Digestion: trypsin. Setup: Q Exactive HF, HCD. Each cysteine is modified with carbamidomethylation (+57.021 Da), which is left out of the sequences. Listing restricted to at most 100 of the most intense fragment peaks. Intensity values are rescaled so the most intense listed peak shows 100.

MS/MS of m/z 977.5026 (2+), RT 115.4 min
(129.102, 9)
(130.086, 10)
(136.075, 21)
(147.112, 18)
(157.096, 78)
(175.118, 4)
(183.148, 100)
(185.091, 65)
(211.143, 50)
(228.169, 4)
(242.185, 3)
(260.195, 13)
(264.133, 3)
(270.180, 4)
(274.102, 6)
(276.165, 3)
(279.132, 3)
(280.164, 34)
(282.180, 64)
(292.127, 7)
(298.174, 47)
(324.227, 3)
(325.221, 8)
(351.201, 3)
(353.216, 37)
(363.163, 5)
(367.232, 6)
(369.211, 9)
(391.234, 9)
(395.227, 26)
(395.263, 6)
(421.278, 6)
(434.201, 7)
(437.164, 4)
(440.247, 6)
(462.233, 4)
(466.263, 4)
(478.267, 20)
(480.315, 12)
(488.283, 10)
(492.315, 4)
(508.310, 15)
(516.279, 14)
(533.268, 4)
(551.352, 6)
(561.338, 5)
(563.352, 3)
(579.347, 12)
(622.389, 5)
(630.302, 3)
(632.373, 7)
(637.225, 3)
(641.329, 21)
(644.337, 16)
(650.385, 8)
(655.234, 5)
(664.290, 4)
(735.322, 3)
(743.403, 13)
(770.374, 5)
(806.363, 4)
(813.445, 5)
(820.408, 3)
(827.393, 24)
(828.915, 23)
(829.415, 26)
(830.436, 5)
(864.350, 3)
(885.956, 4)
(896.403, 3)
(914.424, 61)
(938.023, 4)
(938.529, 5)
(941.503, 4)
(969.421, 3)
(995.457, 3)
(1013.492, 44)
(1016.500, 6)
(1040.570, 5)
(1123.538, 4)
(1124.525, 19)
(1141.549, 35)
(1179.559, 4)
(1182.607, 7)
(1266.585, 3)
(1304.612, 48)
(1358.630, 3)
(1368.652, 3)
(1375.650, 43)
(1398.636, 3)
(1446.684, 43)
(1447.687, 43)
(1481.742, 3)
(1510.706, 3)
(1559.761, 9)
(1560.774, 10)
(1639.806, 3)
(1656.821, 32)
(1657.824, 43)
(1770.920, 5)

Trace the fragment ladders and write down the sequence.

The neutral mass is 1952.991 Da for the 2+ precursor at m/z 977.5026.

The y series is read from the C-terminus and starts from water plus a proton (19.018):
y1 147.112: +128.094 = K
y2 260.195: +113.083 = L/I
y3 391.234: +131.039 = M
y4 478.267: +87.033 = S
y5 641.329: +163.062 = Y
y6 770.374: +129.045 = E
y7 827.393: +57.019 = G
y8 914.424: +87.031 = S
y9 1013.492: +99.068 = V
y10 1141.549: +128.057 = Q
y11 1304.612: +163.063 = Y
y12 1375.650: +71.038 = A
y13 1446.684: +71.034 = A
y14 1559.761: +113.077 = L/I
y15 1656.821: +97.060 = P
Taking the last y ion from MH+ leaves 297.18 = a gap (residues unknown)

The b-ion series, read from the N-terminus, with a start of 1.007 (one proton):
b2 185.091: +184.084 = a gap, perhaps P + S
b3 298.174: +113.083 = L/I
b4 395.227: +97.053 = P
b5 508.310: +113.083 = L/I
b6 579.347: +71.037 = A
b7 650.385: +71.038 = A
b8 813.445: +163.060 = Y
b9 941.503: +128.058 = Q
b10 1040.570: +99.067 = V

The steps fix [gap 184.084]LPLAAYQVSGEYSMLK, where a mass stands for residues that they leave open. L stands for leucine or isoleucine, which have the same mass.

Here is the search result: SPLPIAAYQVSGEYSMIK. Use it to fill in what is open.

- SP: calculated 184.085, observed 184.084
The whole peptide comes to 1952.992 Da, against 1952.991 measured.

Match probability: 99%
Peak annotations:
y1-H2O	129.102
y1-NH3	130.086
immonium Y	136.075
y1	147.112
a2	157.096
int(PL-CO)	183.148
b2	185.091
int(PL)	211.143
y2-H2O	242.185
y2	260.195
int(YQ-CO)	264.133
a3	270.180
int(SGE)	274.102
b3-H2O	280.164
int(PIA)	282.180
int(YQ)	292.127
b3	298.174
int(LPI)	324.227
int(PIAA)	353.216
int(AYQ)	363.163
a4	367.232
y3	391.234
b4	395.227
int(LPIA)	395.263
int(PLPI)	421.278
int(AAYQ)	434.201
int(SGEY)	437.164
int(AYQV)	462.233
y4	478.267
a5	480.315
int(PLPIA)	492.315
b5	508.310
int(PIAAY)	516.279
a6	551.352
b6-H2O	561.338
int(PLPIAA)	563.352
b6	579.347
a7	622.389
b7-H2O	632.373
y5	641.329
int(PIAAYQ)	644.337
b7	650.385
y6	770.374
b8	813.445
y15-NH3++	820.408
y7	827.393
y15++	828.915
y15++ isotope	829.415
y8	914.424
b9	941.503
y9	1013.492
b10	1040.570
y10-H2O	1123.538
y10-NH3	1124.525
y10	1141.549
y11	1304.612
y12-NH3	1358.630
y12	1375.650
y13	1446.684
y13 isotope	1447.687
y14	1559.761
y14 isotope	1560.774
y15-NH3	1639.806
y15	1656.821
y15 isotope	1657.824